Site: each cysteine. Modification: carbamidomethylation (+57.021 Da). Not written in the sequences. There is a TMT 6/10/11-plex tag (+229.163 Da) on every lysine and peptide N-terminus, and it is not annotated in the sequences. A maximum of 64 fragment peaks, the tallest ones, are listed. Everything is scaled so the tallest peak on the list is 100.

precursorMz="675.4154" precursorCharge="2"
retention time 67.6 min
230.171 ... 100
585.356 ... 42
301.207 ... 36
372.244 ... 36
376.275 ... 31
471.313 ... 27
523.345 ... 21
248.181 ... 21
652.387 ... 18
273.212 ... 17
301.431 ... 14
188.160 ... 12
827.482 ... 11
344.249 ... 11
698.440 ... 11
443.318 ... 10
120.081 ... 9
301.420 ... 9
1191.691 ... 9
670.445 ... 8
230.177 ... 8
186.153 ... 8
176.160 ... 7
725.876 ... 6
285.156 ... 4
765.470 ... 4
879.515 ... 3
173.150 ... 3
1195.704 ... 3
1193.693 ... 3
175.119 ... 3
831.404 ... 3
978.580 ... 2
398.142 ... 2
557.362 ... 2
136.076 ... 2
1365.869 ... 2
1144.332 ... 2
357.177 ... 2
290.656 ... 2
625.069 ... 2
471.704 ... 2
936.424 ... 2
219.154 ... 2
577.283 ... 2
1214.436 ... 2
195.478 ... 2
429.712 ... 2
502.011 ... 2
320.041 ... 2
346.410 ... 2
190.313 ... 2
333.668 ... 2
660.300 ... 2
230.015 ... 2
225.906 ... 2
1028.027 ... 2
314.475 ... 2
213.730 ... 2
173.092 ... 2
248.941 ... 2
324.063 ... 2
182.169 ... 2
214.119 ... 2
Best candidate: AAVNIEFK
Confidence: near certain, 99%
Modifications: only the fixed ones; Chemical formula: C57[13C]8H106N12[15N]2O16; Monoisotopic mass: 1348.8120 Da; Mass error: +3.1 ppm; Backbone bonds with an ion: 7 of 7; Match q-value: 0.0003; Source protein: ATP-binding cassette sub-family G member 1 (Abcg1, Q64343); Protein positions: 73-80; Species: Mus musculus; Measured neutral mass: 1348.816 Da; Residues the ladder does not order: none
Fragment ions: 376.275 y1+, 523.345 y2+, 652.387 y3+, 765.470 y4+, 879.515 y5+, 978.580 y6+, 301.207 b1+, 372.244 b2+, 471.313 b3+, 585.356 b4+, 698.440 b5+, 827.482 b6+, 273.212 a1+, 344.249 a2+, 443.318 a3+, 557.362 a4+, 670.445 a5+, 214.119 internal-VN, 285.156 internal-AVN, 357.177 internal-NIE, 120.081 imm F, 230.171 intact tag

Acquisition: Sample: Mus musculus. Sample conditions: run type: fraction series; material: hippocampus; time: 12 months of age; extract: RIPA-insoluble fraction (8 M urea, 2% SDS); tmt mix: wild type and N40K transgenic; fraction: 15. Digested with trypsin. For these measurements the instrument was Q Exactive HF and fragmentation was done by HCD.